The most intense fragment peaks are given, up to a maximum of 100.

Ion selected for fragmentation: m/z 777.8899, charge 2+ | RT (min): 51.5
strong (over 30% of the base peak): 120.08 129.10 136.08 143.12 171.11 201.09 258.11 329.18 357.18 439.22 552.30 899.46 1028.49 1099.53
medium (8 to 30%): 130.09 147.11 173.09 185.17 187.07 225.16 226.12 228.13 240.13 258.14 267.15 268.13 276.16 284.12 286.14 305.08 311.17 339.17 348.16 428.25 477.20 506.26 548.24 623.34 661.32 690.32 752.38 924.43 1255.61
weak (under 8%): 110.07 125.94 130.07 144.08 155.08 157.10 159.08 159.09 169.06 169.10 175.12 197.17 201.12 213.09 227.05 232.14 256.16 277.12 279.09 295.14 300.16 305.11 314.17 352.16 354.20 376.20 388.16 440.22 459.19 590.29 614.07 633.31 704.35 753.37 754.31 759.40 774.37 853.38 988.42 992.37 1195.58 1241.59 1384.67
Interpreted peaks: {"y(1) +K": 147.11, "y(2) +E": 276.16, "y(3) +Y": 439.22, "y(4) +I": 552.30, "y(5) +A": 623.34, "y(6) +E": 752.38, "y(7) +F": 899.46, "y(8) +E": 1028.49, "y(9) +A": 1099.53, "y(11) +GV": 1255.61, "y(12) +E": 1384.67, "b(2) +VA": 171.11, "b(3) +E": 300.16, "b(4) +G": 357.18, "y(1)-H2O": 129.10, "y(1)-NH3": 130.09, "y(2)-H2O": 258.14, "b(4)-H2O": 339.17, "a(2)": 143.12, "a(4)": 329.18, "int GV": 157.10, "int EG-CO": 159.08, "int EG-H2O": 169.06, "int AE-CO": 173.09, "int EG": 187.07, "int AE": 201.09, "int GVA": 228.13, "int AEG": 258.11, "int EGV-H2O": 268.13, "int EF": 277.12, "int EGV": 286.14, "int EAI": 314.17, "int AEF": 348.16, "int AEFE": 477.20, "immonium F": 120.08, "immonium Y": 136.08}
Matches: {"VAEGVAEFEAIYEK": "confident, 99%"}
Modifications: none
Monoisotopic mass: 1553.7613 Da
Error: +2.5 ppm
Matched intensity: 73%
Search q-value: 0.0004
Source protein: General negative regulator of transcription subunit (SMACR_06280, A0A8S9A038)
Protein's organism: Sordaria macrospora
Neutral mass: 1553.765 Da
Order not shown by the fragments: V1-A2

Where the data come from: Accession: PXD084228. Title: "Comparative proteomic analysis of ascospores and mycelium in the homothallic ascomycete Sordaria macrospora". The sample was prepared from Sordaria macrospora. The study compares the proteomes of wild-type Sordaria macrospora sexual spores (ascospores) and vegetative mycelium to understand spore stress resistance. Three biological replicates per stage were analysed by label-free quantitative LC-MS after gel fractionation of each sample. Protein cleavage by trypsin. Fragmentation: HCD; instrument: Q Exactive HF.